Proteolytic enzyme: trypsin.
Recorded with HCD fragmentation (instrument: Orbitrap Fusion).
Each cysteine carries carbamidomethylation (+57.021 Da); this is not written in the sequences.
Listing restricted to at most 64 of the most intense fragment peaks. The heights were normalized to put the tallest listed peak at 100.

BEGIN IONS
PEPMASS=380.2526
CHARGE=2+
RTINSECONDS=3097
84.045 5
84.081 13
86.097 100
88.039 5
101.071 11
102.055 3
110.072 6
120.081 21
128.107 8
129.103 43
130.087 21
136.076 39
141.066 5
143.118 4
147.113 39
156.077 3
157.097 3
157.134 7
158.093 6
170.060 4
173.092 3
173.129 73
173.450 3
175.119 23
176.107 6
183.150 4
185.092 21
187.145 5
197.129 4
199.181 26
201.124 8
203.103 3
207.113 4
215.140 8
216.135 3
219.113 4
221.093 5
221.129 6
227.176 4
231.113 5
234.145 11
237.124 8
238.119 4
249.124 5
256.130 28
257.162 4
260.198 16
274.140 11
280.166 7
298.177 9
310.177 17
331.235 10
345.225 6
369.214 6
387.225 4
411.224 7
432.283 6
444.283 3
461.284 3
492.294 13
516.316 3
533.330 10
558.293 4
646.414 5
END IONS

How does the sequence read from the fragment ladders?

With a charge of 2+, the precursor at m/z 380.2526 amounts to 758.491 Da as a neutral molecule.

y ladder, read from the C-terminal end, beginning with water plus a proton (19.018):
y1 147.113: +128.095 = K
y2 260.198: +113.085 = L/I
y3 331.235: +71.037 = A
y4 432.283: +101.048 = T
y5 533.330: +101.047 = T
y6 646.414: +113.084 = L/I
Step from the final y ion to the whole peptide (MH+): 113.08 = L/I

It matches ILTTALK, which is 758.490 Da by calculation. The masses do not tell L from I, so that choice is not read from the ladders.

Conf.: 98%
Explained peaks:
ion	m/z
y1+	147.113
y2+	260.198
y3+	331.235
y4+	432.283
y5+	533.330
y6+	646.414
b2+	227.176
y1-H2O+	129.103
y1-NH3+	130.087
a2+	199.181
internal-TTA-H2O	256.130
internal-TTA	274.140
internal-LTTA	387.225
K-NH3 immonium	84.081
L/I immonium	86.097